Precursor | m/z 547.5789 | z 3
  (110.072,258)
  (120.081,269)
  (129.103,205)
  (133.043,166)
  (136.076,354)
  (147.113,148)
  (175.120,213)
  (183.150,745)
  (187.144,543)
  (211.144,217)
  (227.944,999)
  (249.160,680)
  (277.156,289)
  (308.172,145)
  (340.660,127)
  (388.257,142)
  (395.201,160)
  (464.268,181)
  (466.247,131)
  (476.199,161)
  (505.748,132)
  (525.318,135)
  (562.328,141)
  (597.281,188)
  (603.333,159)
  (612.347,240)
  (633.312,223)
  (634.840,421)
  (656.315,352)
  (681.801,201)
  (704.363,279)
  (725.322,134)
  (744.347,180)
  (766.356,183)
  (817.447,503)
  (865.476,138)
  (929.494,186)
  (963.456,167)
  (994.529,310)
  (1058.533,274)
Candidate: TIPM(+15.99)DGEHFC(+71.04)FTR (doubtful, 35%); else another sequence or form (leaning, 65%)
Interpreted peaks: y1 = 175.120, y4 = 597.281, y5 = 744.347, y11+++ = 476.199, a2 = 187.144, imm H = 110.072, imm F = 120.081

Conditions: The study covers Mus musculus and Heterocephalus glaber. Tissue homogenized in RIPA, SDS-PAGE, gel bands (22-65 kDa) excised, reduced, alkylated, trypsin digested, StageTip cleanup; nanoLC C18 on Orbitrap Exploris 480 with FAIMS (-40/-60 V), DDA top 12. Conditions of this sample: extract: in-gel tryptic digest. The protease used was trypsin. The instrument was Orbitrap Exploris 480, and the fragmentation method was HCD.